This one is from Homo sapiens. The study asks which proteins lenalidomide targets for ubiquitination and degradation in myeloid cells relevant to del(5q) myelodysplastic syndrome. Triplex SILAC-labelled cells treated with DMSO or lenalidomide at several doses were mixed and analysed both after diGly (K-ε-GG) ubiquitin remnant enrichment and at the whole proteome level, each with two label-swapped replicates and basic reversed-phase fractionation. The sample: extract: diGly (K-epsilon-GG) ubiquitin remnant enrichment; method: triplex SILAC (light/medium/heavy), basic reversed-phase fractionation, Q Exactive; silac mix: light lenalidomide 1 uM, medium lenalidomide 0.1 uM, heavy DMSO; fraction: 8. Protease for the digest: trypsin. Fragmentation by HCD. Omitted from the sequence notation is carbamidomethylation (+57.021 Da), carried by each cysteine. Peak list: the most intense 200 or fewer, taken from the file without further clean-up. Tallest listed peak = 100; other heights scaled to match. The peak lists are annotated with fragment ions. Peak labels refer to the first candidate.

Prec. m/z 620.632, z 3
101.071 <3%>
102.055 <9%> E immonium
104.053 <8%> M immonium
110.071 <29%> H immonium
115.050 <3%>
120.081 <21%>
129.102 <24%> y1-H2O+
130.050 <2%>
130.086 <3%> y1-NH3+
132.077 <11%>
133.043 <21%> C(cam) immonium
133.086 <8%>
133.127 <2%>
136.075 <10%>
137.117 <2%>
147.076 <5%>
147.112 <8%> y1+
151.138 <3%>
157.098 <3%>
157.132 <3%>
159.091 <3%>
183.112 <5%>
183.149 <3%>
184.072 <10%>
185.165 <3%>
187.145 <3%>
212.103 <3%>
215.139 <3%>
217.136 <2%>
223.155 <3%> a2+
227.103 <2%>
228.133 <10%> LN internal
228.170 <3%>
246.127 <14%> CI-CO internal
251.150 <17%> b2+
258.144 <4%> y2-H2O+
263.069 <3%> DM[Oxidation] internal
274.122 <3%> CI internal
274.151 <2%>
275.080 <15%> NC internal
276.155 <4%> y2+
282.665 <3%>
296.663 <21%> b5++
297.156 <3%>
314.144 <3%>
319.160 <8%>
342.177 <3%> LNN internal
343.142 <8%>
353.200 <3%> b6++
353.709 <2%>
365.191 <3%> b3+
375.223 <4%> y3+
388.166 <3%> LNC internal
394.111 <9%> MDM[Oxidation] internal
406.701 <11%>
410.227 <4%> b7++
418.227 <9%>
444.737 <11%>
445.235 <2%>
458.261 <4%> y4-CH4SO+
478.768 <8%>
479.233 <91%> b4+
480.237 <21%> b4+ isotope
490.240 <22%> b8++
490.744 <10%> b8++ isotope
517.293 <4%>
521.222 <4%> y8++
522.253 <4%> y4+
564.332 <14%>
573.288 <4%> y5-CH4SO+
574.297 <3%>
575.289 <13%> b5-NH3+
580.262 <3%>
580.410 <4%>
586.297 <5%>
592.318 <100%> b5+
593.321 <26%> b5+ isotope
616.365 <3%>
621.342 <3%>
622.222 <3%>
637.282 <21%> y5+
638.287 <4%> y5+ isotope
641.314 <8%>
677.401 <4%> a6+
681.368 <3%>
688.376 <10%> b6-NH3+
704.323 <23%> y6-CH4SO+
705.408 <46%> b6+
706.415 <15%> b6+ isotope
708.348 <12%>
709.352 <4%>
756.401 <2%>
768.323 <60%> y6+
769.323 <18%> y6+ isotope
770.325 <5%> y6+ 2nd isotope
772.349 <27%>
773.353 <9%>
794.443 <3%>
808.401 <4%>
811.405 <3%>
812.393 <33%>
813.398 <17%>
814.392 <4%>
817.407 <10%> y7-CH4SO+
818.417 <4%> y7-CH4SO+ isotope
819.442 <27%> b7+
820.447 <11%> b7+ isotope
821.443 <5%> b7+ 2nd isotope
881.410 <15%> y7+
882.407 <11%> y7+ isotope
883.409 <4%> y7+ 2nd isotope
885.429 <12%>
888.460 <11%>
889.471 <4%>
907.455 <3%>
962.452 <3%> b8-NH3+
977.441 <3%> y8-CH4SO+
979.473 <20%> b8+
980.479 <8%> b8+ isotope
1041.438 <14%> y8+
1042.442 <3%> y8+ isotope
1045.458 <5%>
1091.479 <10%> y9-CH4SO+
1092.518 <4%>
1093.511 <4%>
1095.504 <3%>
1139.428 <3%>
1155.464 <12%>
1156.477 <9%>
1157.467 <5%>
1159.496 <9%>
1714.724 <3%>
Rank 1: HLNNLLNCIMDM[Oxidation]VEK (prob. 0.99)
PTMs: oxidation on M12
Chemical formula: C77H130N22O25S3
Bonds covered: 13 of 14
Protein's organism: Homo sapiens